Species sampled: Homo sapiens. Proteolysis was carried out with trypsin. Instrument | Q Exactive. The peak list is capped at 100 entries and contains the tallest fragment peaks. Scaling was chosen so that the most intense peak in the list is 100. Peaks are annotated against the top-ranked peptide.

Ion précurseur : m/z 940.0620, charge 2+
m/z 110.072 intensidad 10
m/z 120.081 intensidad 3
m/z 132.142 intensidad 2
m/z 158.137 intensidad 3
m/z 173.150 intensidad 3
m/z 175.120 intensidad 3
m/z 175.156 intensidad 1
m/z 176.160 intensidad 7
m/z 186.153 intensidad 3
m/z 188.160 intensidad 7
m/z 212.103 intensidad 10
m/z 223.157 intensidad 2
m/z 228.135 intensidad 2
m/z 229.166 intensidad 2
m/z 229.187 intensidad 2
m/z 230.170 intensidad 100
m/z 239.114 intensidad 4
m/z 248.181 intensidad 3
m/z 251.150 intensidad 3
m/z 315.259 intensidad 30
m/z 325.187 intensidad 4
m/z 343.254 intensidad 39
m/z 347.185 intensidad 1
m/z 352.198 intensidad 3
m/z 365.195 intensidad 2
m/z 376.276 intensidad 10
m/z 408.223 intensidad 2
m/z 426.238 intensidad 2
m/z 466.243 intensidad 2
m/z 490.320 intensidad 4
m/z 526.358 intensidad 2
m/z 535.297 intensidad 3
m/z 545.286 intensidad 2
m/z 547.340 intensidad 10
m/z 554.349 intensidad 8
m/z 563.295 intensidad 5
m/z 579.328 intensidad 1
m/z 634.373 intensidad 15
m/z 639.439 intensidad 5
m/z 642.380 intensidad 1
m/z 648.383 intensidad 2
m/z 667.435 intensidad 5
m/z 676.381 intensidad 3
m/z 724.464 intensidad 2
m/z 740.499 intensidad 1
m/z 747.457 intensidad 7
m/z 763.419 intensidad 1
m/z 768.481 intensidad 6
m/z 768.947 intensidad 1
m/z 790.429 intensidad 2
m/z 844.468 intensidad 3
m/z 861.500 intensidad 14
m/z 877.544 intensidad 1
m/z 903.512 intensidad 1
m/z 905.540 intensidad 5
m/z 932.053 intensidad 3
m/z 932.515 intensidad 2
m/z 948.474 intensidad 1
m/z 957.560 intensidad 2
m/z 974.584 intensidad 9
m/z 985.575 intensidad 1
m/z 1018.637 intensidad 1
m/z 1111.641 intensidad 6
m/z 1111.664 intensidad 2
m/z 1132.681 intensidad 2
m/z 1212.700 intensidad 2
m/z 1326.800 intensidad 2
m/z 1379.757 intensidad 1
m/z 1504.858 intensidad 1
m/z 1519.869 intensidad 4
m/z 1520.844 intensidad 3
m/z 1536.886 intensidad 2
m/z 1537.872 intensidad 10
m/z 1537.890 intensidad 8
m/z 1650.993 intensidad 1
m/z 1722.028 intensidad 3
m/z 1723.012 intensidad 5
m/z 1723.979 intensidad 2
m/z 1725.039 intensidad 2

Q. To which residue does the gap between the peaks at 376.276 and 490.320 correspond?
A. Here the gap is 114.044, a match for asparagine (N) with its residue mass of 114.043.

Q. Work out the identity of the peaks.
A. tag ion (230.17), b1 (343.25), a1 (315.26), y4 (634.37), y6 (861.50), int. PN (212.10), y1 (376.28), imm H (110.07), y3 (547.34), y7 (974.58), b3 (554.35), y5 (747.46), b5 (768.48), y8 (1111.64), a4 (639.44), b4 (667.44), b6 (905.54), int. PNLTH (563.30), int. PNL (325.19), int. TH (239.11), y2 (490.32), int. LTH (352.20), int. PNLTHL (676.38), int. HL (251.15), y6-NH3 (844.47), int. HL-CO (223.16), y9 (1212.70), int. PNLT (426.24), y7-NH3 (957.56), int. NL (228.14), int. HLN (365.20), int. NLTH (466.24), a3 (526.36), y12^2+ (768.95), a6 (877.54)

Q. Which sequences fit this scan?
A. [TMT6plex]-LPNLTHLNLSGNK[TMT6plex]
Match confidence: firm, 99%

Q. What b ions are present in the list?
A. b1, b3, b4, b5 and b6.

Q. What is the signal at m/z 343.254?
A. The peak at m/z 343.254 belongs to b1, i.e. the first residue (L), charge 1+.

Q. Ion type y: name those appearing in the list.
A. y1, y2, y3, y4, y5, y6, y7, y8, y9 and y12.